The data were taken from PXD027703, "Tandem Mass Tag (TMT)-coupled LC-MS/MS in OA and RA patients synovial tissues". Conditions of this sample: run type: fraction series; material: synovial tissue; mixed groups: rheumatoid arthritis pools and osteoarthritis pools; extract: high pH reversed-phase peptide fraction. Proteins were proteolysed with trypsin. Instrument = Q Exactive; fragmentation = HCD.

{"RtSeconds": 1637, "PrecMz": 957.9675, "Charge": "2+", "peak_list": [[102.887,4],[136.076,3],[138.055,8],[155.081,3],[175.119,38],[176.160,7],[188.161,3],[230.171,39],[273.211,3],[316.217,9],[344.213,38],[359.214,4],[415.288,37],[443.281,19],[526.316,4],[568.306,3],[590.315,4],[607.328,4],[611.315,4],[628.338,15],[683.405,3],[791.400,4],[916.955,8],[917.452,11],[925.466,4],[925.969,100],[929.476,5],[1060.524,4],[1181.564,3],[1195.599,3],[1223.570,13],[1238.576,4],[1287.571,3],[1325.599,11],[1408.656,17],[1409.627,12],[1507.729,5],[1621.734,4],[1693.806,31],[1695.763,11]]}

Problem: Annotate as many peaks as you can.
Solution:
175.12 y1 +R
628.34 y6
1181.56 y11
1238.58 y12 +G
1325.60 y13 +S
344.21 b1 +(tmt)-N
443.28 b2 +V
590.32 b3 +M(ox)
791.40 b6 +SGG
1287.57 b10
611.32 y6-NH3
1408.66 y14-CH4SO
526.32 b3-CH4SO
1060.52 b9-CH4SO
316.22 a1
415.29 a2
925.97 precursor-CH4SO²⁺
136.08 immonium Y
230.17 cleaved tag

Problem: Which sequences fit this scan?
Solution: (tmt)-NVM(ox)SGGTTMYPGIADR
Probability: 0.99